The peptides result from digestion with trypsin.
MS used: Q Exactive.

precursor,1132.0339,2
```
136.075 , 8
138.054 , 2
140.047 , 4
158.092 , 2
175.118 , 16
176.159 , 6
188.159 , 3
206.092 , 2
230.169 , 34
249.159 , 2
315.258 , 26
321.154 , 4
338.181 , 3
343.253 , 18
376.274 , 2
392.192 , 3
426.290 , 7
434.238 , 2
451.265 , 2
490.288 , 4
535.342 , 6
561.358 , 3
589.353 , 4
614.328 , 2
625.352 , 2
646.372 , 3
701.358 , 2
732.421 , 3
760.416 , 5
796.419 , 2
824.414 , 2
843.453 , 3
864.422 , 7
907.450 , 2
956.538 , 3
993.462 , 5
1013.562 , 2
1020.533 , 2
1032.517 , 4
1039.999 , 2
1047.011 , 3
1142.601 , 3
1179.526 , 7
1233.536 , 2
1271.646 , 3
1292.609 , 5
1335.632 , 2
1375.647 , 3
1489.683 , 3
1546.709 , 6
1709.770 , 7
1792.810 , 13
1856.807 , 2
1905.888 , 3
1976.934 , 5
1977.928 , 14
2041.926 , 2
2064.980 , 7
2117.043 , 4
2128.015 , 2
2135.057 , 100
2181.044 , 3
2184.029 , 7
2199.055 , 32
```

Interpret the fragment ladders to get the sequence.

Precursor at m/z 1132.0339 and 2+, hence neutral mass 2262.053 Da.

y series from the C-terminal end, starting value H2O + H+ (19.018):
y1 175.118: +156.100 = R
y2 338.181: +163.063 = Y
y3 451.265: +113.084 = L/I
y4 614.328: +163.063 = Y
y5 701.358: +87.030 = S
y6 864.422: +163.064 = Y
y7 993.462: +129.040 = E
y(n) 1179.526: +186.064 = a gap that may be W, or A + D, or E + G (this step gives no order)
y(n) 1292.609: +113.083 = L/I
Beyond the last y ion, up to the whole peptide (MH+): 970.45 = a gap of unknown composition

Here is the b series, read from the N-terminus and starting from a proton (1.007):
b1 343.253: +342.246 = L/I with the terminal +229.16
b2 490.288: +147.035 = M(+15.99)
b(n) 824.414: +334.126 = a gap of unknown composition

Between the cleavages of b 824.414 and y 1292.609, by the precursor mass: 147.04 = M(+15.99)

From these steps alone: [TMT6plex]-LM[Oxidation][gap 334.126]M[Oxidation]L[gap 186.064]EYSYLYR. Any L could be I.

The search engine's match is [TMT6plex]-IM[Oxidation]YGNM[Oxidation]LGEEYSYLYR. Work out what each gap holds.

The gap of 334.126 is YGN, calculated 334.128.
The gap of 186.064 is GE, calculated 186.064.
Calculated mass 2262.054 Da; observed 2262.053 Da.

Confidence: 0.99
Peak annotations:
- whole tag, 230.169
- a1, 315.258
- b1, 343.253
- y1, 175.118
- imm(Y), 136.075
- b2-CH4SO, 426.290
- y6, 864.422
- y9, 1179.526
- y14-CH4SO, 1709.770
- y13-CH4SO, 1546.709
- b5-CH4SO, 760.416
- y10, 1292.609
- y7, 993.462
- b2, 490.288
- y2-NH3, 321.154
- b3-CH4SO, 589.353
- y11-CH4SO, 1375.647
- y12-CH4SO, 1489.683
- b4-CH4SO, 646.372
- y2, 338.181
- y1-NH3, 158.092
- y5, 701.358
- b5, 824.414
- y4, 614.328
- y15-CH4SO, 1856.807
- y3-NH3, 434.238
- y3, 451.265
- b7-CH4SO, 1020.533
- b6-CH4SO, 907.450
- a5, 796.419
- a3, 625.352
- b10-CH4SO, 1335.632